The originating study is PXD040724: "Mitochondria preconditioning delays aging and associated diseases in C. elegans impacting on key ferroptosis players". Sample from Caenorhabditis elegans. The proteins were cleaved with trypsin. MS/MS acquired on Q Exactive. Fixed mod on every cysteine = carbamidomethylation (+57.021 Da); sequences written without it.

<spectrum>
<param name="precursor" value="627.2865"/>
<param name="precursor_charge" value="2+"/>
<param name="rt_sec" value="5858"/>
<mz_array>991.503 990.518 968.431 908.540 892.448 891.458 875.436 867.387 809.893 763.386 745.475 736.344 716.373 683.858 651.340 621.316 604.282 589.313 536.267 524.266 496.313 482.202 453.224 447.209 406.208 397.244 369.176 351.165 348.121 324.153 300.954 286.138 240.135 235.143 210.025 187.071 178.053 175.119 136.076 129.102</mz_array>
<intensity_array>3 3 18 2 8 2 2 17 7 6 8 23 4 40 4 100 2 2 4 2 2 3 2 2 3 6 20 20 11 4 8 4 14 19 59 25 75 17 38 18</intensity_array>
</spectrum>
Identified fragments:
y1	175.119
y3	453.224
y4	524.266
y5	621.316
y6	736.344
y7	867.387
y8	968.431
b2	187.071
b3	286.138
y5-NH3	604.282
b4-H2O	369.176
int TMD	348.121
int PAMF	447.209
Candidate peptides:
1. EGVTMDPAMFR (confidence 99%)
Modifications: none
Explained intensity: 40%
Protein match: NADH dehydrogenase [ubiquinone] 1 beta subcomplex subunit 4 (nuo-6, Q23098)
Precursor neutral mass: 1252.558 Da